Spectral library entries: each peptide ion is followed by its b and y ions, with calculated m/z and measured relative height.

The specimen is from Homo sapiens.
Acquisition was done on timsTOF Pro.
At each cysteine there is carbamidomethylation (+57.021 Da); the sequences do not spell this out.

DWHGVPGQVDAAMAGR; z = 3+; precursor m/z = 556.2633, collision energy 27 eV
[303.178, 38] "y3"
[434.218, 38] "y4"
[439.172, 39] "b3"
[439.201, 30] "b8^2"
[488.735, 7] "b9^2"
[496.194, 11] "b4"
[505.255, 56] "y5"
[546.249, 46] "b10^2"
[576.292, 28] "y6"
[581.767, 39] "b11^2"
[595.262, 36] "b5"
[691.319, 100] "y7"
[692.315, 79] "b6"
[749.337, 42] "b7"
[790.388, 31] "y8"
[877.395, 43] "b8"
[975.468, 22] "y10"
[976.464, 8] "b9"
[1091.490, 22] "b10"
[1162.528, 26] "b11"

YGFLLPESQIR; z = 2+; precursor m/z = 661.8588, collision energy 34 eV
[288.203, 36] "y2"
[368.160, 50] "b3"
[416.262, 27] "y3"
[481.245, 90] "b4"
[503.294, 100] "y4"
[594.329, 50] "b5"
[632.336, 14] "y5"
[729.389, 56] "y6"
[842.473, 92] "y7"
[955.557, 93] "y8"
[1159.647, 29] "y10"

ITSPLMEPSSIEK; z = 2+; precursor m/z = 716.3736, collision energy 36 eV
[389.239, 15] "y3"
[399.224, 30] "b4"
[476.271, 41] "y4"
[512.308, 25] "b5"
[563.304, 46] "y5"
[643.348, 33] "b6"
[660.356, 77] "y6"
[772.391, 27] "b7"
[789.399, 100] "y7"
[920.439, 91] "y8"
[1033.523, 60] "y9"
[1043.508, 18] "b10"
[1130.576, 92] "y10"
[1156.592, 22] "b11"
[1217.608, 66] "y11"
[1318.656, 41] "y12"

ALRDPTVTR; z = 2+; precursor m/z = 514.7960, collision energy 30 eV
[456.257, 16] "b4"
[573.336, 100] "y5"
[654.357, 69] "b6"
[688.362, 44] "y6"
[753.425, 45] "b7"
[854.473, 16] "b8"

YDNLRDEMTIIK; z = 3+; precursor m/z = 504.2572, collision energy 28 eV
[373.281, 55] "y3"
[453.701, 100] "b7^2"
[474.329, 60] "y4"
[503.273, 54] "y8^2"
[605.369, 53] "y5"
[616.837, 78] "y10^2"
[674.350, 64] "y11^2"
[906.395, 60] "b7"

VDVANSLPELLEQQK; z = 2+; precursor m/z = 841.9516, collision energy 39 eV
[403.230, 62] "y3"
[586.283, 50] "b6"
[645.357, 37] "y5"
[887.483, 39] "y7"
[984.536, 100] "y8"
[1097.620, 28] "y9"
[1151.631, 31] "b11"
[1184.652, 23] "y10"

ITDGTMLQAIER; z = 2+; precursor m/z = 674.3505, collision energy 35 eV
[417.246, 49] "y3"
[488.235, 44] "b5"
[488.283, 40] "y4"
[616.341, 48] "y5"
[729.425, 37] "y6"
[860.418, 60] "b8"
[860.466, 100] "y7"
[931.455, 10] "b9"
[1018.535, 16] "y9"
[1133.562, 14] "y10"
[1234.610, 37] "y11"

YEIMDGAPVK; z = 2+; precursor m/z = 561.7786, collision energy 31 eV
[246.181, 40] "y2"
[293.113, 24] "b2"
[343.234, 75] "y3"
[406.197, 23] "b3"
[414.271, 27] "y4"
[471.293, 35] "y5"
[586.320, 43] "y6"
[717.360, 81] "y7"
[830.444, 100] "y8"
[959.487, 22] "y9"

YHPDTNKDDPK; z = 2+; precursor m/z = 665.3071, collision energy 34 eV
[301.130, 100] "b2"
[474.219, 34] "y4"
[817.405, 66] "y7"
[932.432, 20] "y8"
[1029.485, 68] "y9"
[1086.449, 14] "b9"

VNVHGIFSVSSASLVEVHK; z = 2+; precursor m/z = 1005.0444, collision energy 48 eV
[284.172, 45] "y2"
[383.240, 60] "y3"
[450.246, 73] "b4"
[507.267, 39] "b5"
[512.283, 52] "y4"
[611.351, 57] "y5"
[620.352, 82] "b6"
[767.420, 51] "b7"
[854.452, 54] "b8"
[882.504, 35] "y8"
[953.520, 54] "b9"
[969.536, 71] "y9"
[1040.552, 73] "b10"
[1056.568, 60] "y10"
[1155.637, 78] "y11"
[1242.669, 100] "y12"
[1285.654, 8] "b13"
[1389.737, 36] "y13"

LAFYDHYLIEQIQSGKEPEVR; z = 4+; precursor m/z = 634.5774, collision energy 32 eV
[274.187, 47] "y2"
[332.197, 36] "b3"
[407.725, 75] "y7^2"
[451.241, 100] "y8^2"
[500.283, 65] "y4"
[515.270, 63] "y9^2"
[571.812, 63] "y10^2"
[610.287, 24] "b5"
[629.325, 60] "y5"
[697.343, 14] "b11^2"
[700.362, 61] "y12^2"
[747.346, 18] "b6"
[757.420, 60] "y6"
[813.446, 49] "y14^2"
[814.442, 41] "y7"
[894.978, 47] "y15^2"
[901.474, 44] "y8"
[910.409, 33] "b7"
[963.508, 54] "y16^2"
[1021.021, 74] "y17^2"
[1023.493, 49] "b8"
[1029.532, 42] "y9"
[1136.578, 11] "b9"
[1142.616, 63] "y10"
[1211.605, 29] "y20^2"
[1393.679, 12] "b11"

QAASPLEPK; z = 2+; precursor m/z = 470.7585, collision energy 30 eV
[244.166, 61] "y2"
[271.140, 89] "b3"
[373.208, 68] "y3"
[486.292, 39] "y4"
[583.345, 67] "y5"
[670.377, 66] "y6"
[697.352, 42] "b7"
[741.414, 37] "y7"
[794.404, 40] "b8"
[812.451, 100] "y8"